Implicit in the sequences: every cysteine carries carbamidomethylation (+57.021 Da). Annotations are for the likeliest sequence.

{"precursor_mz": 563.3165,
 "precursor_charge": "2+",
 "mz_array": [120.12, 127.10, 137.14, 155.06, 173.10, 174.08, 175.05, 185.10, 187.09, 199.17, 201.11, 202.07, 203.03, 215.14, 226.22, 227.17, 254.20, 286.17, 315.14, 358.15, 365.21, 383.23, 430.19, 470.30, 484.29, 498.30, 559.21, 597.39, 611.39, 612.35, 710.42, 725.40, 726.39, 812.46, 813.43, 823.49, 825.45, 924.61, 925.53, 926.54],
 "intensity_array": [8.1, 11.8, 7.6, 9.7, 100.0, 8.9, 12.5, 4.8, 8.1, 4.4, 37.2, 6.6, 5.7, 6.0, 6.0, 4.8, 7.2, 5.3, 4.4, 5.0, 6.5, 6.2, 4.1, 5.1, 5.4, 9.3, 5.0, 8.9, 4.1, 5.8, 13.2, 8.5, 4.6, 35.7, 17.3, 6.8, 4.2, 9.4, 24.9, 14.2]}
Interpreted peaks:
mz,ion
137.14,y1-H2O
155.06,y1
173.10,a2
201.11,b2
254.20,y2
286.17,a3
365.21,y3-H2O
498.30,y4
725.40,y6
812.46,y7
813.43,y7 M+1
925.53,y8
926.54,y8 M+1
Call: SLLSNLDEVK(+8) (99%)
Mods: a heavy SILAC label on K10 | Elemental formula: C42[13C]6H84N10[15N]2O18 | Precursor error: +1.4 ppm | Explained intensity: 61% | Species: Homo sapiens | Order taken from the database: S1-L2, N5-L6, D7-E8

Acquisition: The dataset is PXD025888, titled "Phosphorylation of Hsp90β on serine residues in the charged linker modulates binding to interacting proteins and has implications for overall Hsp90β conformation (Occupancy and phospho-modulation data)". Sampled organism(s): Homo sapiens. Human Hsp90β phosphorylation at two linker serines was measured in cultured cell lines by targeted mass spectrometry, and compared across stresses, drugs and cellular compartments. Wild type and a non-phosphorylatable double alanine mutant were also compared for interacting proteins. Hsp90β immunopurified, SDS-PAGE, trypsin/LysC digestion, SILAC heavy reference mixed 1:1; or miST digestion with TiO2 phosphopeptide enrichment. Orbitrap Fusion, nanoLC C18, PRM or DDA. MS/MS acquired on Orbitrap Fusion. Expect fragment mass errors of up to 0.5 m/z.